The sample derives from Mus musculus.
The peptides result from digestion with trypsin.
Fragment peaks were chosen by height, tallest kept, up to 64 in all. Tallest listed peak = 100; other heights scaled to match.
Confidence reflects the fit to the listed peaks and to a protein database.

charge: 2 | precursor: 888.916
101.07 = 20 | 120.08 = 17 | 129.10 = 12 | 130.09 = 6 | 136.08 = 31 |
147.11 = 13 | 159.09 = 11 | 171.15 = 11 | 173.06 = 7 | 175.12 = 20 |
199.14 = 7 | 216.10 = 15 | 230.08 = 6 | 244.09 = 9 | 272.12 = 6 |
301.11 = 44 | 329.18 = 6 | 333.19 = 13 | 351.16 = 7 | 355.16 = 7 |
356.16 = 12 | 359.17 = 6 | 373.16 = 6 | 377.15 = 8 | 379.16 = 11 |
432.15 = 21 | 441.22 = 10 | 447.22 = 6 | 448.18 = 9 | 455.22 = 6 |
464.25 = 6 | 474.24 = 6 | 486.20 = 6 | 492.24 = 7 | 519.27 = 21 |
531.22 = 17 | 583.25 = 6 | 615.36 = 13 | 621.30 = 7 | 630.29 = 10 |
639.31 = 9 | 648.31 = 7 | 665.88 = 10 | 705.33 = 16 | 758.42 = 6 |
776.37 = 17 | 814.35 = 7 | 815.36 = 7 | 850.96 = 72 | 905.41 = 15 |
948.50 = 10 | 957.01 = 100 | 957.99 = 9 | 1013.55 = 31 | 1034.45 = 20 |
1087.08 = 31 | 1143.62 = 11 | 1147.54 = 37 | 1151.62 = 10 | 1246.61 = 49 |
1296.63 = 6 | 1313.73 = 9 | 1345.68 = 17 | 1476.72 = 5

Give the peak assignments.
147.11 is y1 +K, 333.19 is y2 +W, 519.27 is y3 +W, 648.31 is y4 +E, 705.33 is y5 +G, 776.37 is y6 +A, 905.41 is y7 +E, 1034.45 is y8 +E, 1147.54 is y9 +L, 1246.61 is y10 +V, 1345.68 is y11 +V, 1476.72 is y12 +M, 173.06 is b2 +GD, 301.11 is b3 +Q, 432.15 is b4 +M, 531.22 is b5 +V, 630.29 is b6 +V, 129.10 is y1-H2O, 130.09 is y1-NH3, 359.17 is int(QMV), 101.07 is immonium Q, 159.09 is immonium W

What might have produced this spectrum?
1. GDQMVVLEEAGEWWK, near certain

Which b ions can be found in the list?
b2, b3, b4, b5 and b6.

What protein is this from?
Tyrosine-protein kinase HCK (Hck, P08103), residues 100 to 114.

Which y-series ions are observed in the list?
y1, y2, y3, y4, y5, y6, y7, y8, y9, y10, y11 and y12.

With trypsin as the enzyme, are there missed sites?
Zero.